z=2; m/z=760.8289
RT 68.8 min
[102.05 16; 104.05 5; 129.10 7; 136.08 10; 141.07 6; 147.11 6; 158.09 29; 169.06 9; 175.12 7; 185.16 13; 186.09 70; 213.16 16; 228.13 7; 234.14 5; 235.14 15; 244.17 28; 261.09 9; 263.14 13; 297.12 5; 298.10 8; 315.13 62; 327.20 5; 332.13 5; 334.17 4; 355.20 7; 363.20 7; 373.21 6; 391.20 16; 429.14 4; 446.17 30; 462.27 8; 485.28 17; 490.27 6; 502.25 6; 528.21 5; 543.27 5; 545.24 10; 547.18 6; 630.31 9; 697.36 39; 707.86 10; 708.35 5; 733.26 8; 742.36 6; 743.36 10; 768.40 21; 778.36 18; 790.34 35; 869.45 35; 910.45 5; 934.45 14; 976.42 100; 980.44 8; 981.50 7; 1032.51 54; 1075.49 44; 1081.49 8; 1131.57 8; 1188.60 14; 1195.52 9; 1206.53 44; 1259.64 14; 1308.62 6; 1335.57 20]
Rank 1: NAEMVWC[Carbamidomethyl]QEEPK
Conf.: 0.99
Mods: carbamidomethylation on C7; Chemical formula: C64H97N17O22S2; Precursor error: -0.2 ppm; Intensity explained: 56%; Precursor neutral mass: 1519.643 Da; Order taken from the database: N1-A2
Annotated peaks: y1 = 147.11, y2 = 244.17, y3 = 373.21, y4 = 502.25, y5 = 630.31, y6 = 790.34, y7 = 976.42, y8 = 1075.49, y9 = 1206.53, y10 = 1335.57, b2 = 186.09, b3 = 315.13, b4 = 446.17, b5 = 545.24, y1-H2O = 129.10, y3-H2O = 355.20, b2-NH3 = 169.06, b3-H2O = 297.12, b3-NH3 = 298.10, b4-NH3 = 429.14, b5-NH3 = 528.21, a2 = 158.09, internal EM = 261.09, internal AEM = 332.13, internal C[Carbamidomethyl]QEE = 547.18, immonium E = 102.05, immonium M = 104.05
Probable second peptide in the scan: VYAGVYTAPDAPAAR, 2+, precursor 761.39. Ions: y1 = 175.12, b2 = 263.14, b3 = 334.17, b4 = 391.20, y5 = 485.28, b5 = 490.27, y7 = 697.36, y8 = 768.40, y9 = 869.45, y10 = 1032.51, y12 = 1188.60, y13 = 1259.64

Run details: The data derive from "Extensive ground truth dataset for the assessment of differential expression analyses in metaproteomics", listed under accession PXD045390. Proteolysis was carried out with trypsin. Which instrument and fragmentation? Orbitrap Exploris 480 and HCD.